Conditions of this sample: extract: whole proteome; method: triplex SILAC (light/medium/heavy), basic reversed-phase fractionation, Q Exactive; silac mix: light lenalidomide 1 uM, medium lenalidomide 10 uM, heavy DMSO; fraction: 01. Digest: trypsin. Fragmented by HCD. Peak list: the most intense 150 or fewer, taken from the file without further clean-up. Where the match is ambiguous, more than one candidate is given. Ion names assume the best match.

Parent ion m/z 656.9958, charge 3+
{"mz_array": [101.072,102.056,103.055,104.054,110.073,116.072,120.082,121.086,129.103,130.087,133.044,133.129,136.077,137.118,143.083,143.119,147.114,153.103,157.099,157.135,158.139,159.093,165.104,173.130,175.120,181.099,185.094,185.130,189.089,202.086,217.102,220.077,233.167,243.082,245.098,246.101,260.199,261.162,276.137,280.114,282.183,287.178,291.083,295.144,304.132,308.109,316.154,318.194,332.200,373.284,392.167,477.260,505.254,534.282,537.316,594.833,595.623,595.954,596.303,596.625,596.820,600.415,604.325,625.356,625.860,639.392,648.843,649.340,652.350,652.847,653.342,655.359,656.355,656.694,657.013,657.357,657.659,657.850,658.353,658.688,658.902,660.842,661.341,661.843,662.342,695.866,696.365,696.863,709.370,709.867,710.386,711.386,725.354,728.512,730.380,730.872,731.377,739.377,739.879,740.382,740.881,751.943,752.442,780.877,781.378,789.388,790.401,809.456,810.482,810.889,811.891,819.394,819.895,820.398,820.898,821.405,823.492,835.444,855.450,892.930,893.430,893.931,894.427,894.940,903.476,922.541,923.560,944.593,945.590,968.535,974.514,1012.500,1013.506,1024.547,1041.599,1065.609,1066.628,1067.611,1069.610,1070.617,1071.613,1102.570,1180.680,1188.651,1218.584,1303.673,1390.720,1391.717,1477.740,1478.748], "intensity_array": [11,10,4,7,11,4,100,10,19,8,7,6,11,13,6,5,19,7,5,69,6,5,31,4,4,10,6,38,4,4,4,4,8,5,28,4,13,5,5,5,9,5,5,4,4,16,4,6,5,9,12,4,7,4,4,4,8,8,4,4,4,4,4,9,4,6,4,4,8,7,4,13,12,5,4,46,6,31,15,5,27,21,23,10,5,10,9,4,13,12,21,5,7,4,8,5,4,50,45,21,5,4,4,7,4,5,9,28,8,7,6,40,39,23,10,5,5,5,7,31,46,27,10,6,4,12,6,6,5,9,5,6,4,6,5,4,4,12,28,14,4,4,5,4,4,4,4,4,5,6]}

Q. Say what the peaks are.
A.
147.114  y1 +K
260.199  y2 +L
373.284  y3 +L
600.415  y5 +QV
728.512  y6 +K
944.593  y8 +SE
537.316  y9²⁺ +E
1188.651  y10 +D
594.833  y10²⁺
1303.673  y11 +D
652.350  y11²⁺
1390.720  y12 +S
695.866  y12²⁺
1477.740  y13 +S
739.377  y13²⁺
819.394  y14²⁺ +C[Carbamidomethyl]
892.930  y15²⁺ +F
595.623  y15³⁺
185.130  b2 +AL
332.200  b3 +F
129.103  y1-H2O
130.087  y1-NH3
730.380  y13-H2O²⁺
730.872  y13-NH3²⁺
810.889  y14-NH3²⁺
157.135  a2
101.072  imm Q
102.056  imm E
120.082  imm F
133.044  imm C(cam)
121.086  imm F M+1
158.139  a2 M+1
595.954  y15³⁺ M+1
652.847  y11²⁺ M+1
696.365  y12²⁺ M+1
696.863  y12²⁺ M+2
731.377  y13-NH3²⁺ M+1
739.879  y13²⁺ M+1
740.382  y13²⁺ M+2
740.881  y13²⁺ M+3
819.895  y14²⁺ M+1
820.398  y14²⁺ M+2
820.898  y14²⁺ M+3
893.430  y15²⁺ M+1
893.931  y15²⁺ M+2
894.427  y15²⁺ M+3
945.590  y8 M+1
1391.717  y12 M+1
1478.748  y13 M+1

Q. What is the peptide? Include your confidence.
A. ALFC[Carbamidomethyl]SSDDESEKQVLLK
Estimated probability: 0.99
Other possibilities: none close